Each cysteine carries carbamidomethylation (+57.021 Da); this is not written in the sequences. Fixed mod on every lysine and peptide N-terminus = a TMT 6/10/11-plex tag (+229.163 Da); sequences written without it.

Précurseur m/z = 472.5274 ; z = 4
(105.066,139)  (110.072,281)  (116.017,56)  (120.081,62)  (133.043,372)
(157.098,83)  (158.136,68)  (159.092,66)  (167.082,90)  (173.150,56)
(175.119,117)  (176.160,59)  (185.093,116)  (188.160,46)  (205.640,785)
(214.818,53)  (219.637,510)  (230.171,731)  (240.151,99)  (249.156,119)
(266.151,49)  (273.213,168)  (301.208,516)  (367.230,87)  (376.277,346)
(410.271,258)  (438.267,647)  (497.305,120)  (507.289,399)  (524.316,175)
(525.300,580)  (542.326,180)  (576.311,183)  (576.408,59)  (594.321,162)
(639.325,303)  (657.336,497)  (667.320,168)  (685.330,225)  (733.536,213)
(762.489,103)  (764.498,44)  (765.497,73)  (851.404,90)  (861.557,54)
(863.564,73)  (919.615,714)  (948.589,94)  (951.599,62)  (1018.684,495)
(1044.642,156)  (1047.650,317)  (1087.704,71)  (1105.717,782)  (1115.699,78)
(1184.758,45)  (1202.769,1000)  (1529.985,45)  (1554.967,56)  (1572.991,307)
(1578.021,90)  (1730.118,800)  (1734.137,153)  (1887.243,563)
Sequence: AHSCPSVWKK
Reliability: very strong, 99%
Close rivals: nothing close
PTMs: only the fixed ones; Chemical formula: C77[13C]12H142N19[15N]3O20S; Calculated mass: 1886.0805 Da; Precursor error: -0.0 ppm; Intensity explained: 62%; From protein: Vitamin K-dependent protein S (PROS1, P07225); Residues: 663-672; Taxon: Homo sapiens; Precursor neutral mass: 1886.080 Da; Order not fixed by the main ion series: none
Annotated peaks: 376.277 (y1), 733.536 (y2), 919.615 (y3), 1018.684 (y4), 1105.717 (y5), 1202.769 (y6), 301.208 (b1), 438.267 (b2), 219.637 (b2^2), 525.300 (b3), 685.330 (b4), 1087.704 (y5-H2O), 1184.758 (y6-H2O), 507.289 (b3-H2O), 667.320 (b4-H2O), 851.404 (b6-H2O), 273.213 (a1), 410.271 (a2), 497.305 (a3), 657.336 (a4), 157.098 (PS-CO internal), 167.082 (PS-H2O internal), 185.093 (PS internal), 110.072 (immonium H), 133.043 (immonium C(cam)), 159.092 (immonium W), 230.171 (cleaved tag)

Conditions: organism=Homo sapiens. Experimental condition: strain: iPSC line with NKX2-1 GFP and SFTPC tdTomato reporters; material: iPSC-derived alveolar epithelial type 2 cells; genotype: doxycycline-inducible KRAS G12D in AAVS1; extract: whole proteome; tmt mix: doxycycline vs vehicle. enzyme=trypsin. Acquired on Q Exactive HF-X. Fragment m/z values are singly charged equivalents where a charge could be assigned, and as recorded otherwise.